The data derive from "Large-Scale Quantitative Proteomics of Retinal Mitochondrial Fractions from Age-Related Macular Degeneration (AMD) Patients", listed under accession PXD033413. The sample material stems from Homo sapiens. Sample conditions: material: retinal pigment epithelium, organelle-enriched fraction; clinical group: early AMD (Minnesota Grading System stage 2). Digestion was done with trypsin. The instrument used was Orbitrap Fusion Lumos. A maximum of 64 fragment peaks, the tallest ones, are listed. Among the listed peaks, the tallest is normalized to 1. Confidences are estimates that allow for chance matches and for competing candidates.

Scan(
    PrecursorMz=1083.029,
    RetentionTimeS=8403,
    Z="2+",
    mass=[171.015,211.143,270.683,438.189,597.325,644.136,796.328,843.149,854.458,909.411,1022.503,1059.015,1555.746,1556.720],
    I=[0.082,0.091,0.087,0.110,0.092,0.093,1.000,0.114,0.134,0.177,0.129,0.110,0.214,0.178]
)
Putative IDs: {"NEGPLVYIQEIIPGGDC(+57.02)YK": "60%", "none of these": "40%"}
Measured neutral mass: 2164.043 Da
Annotation: int. PL = 211.143 | y7 = 796.328 | y8 = 909.411 | y9 = 1022.503 | y13 = 1555.746